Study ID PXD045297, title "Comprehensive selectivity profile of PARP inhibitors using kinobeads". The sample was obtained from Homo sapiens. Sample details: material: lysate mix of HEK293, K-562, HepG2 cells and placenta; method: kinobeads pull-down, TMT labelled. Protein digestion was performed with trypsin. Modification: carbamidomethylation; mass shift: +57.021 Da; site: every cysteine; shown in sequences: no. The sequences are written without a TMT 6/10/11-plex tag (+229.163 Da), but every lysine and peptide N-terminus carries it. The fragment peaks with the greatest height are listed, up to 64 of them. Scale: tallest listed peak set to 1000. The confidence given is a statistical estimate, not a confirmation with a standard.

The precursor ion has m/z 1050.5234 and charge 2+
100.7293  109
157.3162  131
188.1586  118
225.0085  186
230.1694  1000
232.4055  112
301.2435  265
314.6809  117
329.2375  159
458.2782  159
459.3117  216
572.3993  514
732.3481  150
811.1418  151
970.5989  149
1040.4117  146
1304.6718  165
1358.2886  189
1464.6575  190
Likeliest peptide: VENCPDELYDIM(ox)K (70%) / something else (30%)
Precursor neutral mass: 2099.032 Da
Identified fragments: 230.1694 cleaved tag, 301.2435 a1, 329.2375 b1, 458.2782 b2, 459.3117 y2-64, 572.3993 y3-64, 732.3481 b4, 1464.6575 b10